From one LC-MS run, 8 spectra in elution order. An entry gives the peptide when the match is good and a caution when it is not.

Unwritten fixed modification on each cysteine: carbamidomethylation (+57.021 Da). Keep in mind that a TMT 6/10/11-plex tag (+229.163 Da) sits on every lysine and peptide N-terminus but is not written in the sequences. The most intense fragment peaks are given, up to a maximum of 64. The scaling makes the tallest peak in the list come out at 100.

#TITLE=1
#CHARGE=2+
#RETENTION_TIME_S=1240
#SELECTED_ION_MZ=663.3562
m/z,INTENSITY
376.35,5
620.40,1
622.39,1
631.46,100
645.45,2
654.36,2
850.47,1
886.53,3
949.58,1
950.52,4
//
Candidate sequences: unknown

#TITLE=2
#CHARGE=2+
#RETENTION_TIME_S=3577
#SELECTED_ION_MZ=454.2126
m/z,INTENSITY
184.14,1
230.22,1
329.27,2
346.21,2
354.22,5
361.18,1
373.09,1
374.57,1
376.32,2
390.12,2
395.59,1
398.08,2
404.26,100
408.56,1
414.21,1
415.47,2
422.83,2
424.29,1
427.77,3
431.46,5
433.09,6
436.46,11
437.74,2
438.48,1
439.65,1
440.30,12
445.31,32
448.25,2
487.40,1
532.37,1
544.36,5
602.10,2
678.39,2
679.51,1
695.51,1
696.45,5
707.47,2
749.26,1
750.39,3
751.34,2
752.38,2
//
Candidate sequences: no reliable match

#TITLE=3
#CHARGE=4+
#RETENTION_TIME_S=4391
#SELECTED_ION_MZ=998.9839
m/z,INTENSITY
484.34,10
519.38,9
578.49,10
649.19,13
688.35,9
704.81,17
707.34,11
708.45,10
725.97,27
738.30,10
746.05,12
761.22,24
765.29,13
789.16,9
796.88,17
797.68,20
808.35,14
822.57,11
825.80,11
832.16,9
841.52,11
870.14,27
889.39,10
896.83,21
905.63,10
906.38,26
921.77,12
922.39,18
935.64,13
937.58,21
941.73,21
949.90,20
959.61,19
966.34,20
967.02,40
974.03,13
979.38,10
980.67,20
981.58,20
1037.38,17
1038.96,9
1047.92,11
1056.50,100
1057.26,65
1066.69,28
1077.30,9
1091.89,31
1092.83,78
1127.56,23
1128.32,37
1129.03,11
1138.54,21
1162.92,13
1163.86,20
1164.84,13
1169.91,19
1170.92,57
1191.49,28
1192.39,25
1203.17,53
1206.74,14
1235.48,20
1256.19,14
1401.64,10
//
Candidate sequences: no reliable match

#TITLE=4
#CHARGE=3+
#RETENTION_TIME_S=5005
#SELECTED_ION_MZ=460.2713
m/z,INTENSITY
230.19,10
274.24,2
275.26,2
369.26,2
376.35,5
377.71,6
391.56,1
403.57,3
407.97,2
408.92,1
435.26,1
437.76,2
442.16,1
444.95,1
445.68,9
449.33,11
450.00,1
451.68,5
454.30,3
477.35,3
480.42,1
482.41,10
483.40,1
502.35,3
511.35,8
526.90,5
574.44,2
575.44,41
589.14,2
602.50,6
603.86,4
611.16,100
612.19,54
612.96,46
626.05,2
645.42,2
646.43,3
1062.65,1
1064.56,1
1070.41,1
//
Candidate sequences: none found

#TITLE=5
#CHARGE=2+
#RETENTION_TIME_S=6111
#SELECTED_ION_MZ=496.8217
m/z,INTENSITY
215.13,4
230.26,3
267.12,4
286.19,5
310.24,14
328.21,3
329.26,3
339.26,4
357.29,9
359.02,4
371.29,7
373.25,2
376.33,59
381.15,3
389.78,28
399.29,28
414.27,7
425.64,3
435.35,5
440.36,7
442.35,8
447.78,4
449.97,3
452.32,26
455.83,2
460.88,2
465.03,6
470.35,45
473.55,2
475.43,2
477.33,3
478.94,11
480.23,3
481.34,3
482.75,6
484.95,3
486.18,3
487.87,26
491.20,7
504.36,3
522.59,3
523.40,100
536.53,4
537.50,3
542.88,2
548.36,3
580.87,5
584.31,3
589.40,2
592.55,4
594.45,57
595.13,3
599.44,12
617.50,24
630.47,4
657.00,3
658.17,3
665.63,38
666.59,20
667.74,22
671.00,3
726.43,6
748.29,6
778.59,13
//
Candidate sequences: not identified

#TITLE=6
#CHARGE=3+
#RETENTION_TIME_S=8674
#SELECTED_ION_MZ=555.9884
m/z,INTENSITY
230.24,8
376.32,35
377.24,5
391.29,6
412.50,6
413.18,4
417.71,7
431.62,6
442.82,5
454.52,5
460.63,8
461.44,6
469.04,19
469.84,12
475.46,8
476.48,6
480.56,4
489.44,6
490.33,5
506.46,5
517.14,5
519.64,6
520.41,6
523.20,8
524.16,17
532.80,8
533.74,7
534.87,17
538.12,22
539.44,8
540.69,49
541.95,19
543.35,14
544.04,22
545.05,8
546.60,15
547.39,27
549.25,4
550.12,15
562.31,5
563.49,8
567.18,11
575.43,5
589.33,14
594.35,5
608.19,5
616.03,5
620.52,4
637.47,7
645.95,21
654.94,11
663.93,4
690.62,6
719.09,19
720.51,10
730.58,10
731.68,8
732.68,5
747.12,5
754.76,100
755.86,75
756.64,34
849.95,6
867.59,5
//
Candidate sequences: unidentified

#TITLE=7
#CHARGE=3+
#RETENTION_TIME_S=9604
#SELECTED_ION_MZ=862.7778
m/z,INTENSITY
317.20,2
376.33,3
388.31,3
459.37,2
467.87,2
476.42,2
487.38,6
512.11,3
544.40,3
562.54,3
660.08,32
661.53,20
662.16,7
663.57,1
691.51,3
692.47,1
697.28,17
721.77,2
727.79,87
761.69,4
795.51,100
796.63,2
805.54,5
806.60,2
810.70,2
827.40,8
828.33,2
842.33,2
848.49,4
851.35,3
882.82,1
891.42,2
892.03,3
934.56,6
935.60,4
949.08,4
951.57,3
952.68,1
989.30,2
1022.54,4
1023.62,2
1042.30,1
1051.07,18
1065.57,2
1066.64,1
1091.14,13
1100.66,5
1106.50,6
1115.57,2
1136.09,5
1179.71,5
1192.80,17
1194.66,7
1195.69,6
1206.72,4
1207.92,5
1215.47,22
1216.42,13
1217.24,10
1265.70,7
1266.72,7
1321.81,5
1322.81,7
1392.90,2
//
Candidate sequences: no confident match

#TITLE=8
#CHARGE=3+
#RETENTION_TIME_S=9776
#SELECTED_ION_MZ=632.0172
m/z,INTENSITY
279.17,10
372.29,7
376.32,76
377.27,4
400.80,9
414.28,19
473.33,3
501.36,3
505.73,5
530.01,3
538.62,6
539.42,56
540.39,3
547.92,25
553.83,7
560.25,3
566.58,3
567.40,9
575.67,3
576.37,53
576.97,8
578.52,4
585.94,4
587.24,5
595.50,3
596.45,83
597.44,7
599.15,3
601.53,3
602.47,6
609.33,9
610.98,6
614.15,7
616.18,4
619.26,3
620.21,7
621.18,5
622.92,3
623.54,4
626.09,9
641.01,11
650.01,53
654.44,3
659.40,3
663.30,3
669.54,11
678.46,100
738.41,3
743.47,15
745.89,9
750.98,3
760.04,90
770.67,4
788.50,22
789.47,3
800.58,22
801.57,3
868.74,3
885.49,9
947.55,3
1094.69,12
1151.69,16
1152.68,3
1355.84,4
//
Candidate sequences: no reliable match

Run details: Source species: Homo sapiens. Experimental condition: run type: fraction series; strain: Jurkat; material: cells; health: T-cell acute lymphoblastic leukemia cell line; time: 4 hours; tmt channels: vehicle (DMSO) x3, ALV1 1 µM, ALV2 1 µM; fraction: 20. Peptides were produced with trypsin as the protease. Fragment spectra were generated by CID and measured on Orbitrap Fusion Lumos. MS2 resolution: low (0.5 m/z tolerance).